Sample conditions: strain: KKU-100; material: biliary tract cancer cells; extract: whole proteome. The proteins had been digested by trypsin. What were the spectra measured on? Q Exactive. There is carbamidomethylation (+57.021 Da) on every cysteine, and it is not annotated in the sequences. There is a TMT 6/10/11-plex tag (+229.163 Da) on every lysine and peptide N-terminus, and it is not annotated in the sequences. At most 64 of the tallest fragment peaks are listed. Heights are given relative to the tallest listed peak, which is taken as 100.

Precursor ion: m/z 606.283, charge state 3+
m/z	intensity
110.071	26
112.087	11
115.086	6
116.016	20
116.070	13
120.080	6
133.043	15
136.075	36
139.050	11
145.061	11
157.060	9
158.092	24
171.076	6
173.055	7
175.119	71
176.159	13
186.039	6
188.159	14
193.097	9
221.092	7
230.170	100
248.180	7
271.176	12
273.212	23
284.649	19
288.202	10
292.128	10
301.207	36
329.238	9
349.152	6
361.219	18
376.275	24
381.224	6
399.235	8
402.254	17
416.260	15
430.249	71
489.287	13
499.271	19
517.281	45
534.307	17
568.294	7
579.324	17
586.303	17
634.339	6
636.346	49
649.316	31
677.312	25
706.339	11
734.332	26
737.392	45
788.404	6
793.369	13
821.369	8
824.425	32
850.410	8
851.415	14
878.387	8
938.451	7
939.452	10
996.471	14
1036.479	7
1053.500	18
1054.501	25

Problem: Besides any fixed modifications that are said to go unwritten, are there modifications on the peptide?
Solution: Yes. Modification(s): deamidation on N8.

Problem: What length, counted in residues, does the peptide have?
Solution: It has 15 residues.

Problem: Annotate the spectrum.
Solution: [(112.087, "immonium R-NH3"), (133.043, "immonium C(cam)"), (136.075, "immonium Y"), (145.061, "int(GS)"), (158.092, "y1-NH3"), (173.055, "int(GN(deam))"), (175.119, "y1"), (193.097, "int(GY-CO)"), (221.092, "int(GY)"), (230.170, "tag ion"), (271.176, "y2-NH3"), (273.212, "a1"), (288.202, "y2"), (292.128, "int(YQ)"), (301.207, "b1"), (349.152, "int(GYQ)"), (399.235, "y3-NH3"), (402.254, "a2"), (416.260, "y3"), (430.249, "b2"), (489.287, "a3"), (499.271, "b3-H2O"), (517.281, "b3"), (579.324, "y4"), (636.346, "y5"), (649.316, "a4"), (677.312, "b4"), (706.339, "a5"), (734.332, "b5"), (737.392, "y6"), (793.369, "a6"), (821.369, "b6"), (824.425, "y7"), (878.387, "b7"), (939.452, "y8"), (996.471, "y9")]

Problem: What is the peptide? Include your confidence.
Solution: AESCGSGN(deam)STGYQIR
How sure: firm

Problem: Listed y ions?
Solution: y1, y2, y3, y4, y5, y6, y7, y8 and y9.

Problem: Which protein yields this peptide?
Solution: ATP-dependent DNA/RNA helicase DHX36 (DHX36, Q9H2U1), residues 281 to 295.